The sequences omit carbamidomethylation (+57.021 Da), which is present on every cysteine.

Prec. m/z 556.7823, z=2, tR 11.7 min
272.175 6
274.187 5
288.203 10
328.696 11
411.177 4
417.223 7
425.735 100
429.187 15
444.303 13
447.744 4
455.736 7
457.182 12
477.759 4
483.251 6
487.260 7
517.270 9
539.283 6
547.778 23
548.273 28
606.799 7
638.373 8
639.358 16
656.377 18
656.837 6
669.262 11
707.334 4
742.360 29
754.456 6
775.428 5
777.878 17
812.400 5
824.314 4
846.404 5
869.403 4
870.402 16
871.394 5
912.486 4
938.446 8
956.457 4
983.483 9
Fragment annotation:
328.696,y5 2+
417.223,y7-NH3 2+
425.735,y7 2+
429.187,a4
444.303,y3
457.182,b4
483.251,y8 2+
547.778,prec-H2O 2+
548.273,prec-NH3 2+
638.373,y5-H2O
639.358,y5-NH3
656.377,y5
669.262,b6
775.428,y6-H2O
938.446,b8
Best hit: FDGHPDLRR
Confidence: 0.98
Mods: none | Calculated mass: 1111.5523 Da | Precursor error: -2.0 ppm | Matched intensity: 60% | Bond coverage: 5 of 8 | Order not shown by the fragments: G3-H4, P5-D6, L7-R8

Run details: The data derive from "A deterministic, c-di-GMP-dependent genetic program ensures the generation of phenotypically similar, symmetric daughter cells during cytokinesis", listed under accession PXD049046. Biological source: Myxococcus xanthus. Recorded for this sample: material: cells; treatment: biotin 100 µM and cephalexin 35 µg/ml; time: 4 h; medium: 1% CTT liquid medium; extract: streptavidin enrichment of biotinylated proteins, on-bead tryptic digest. The digesting enzyme was trypsin. The spectra come from Orbitrap Exploris 480, and fragmentation was by HCD.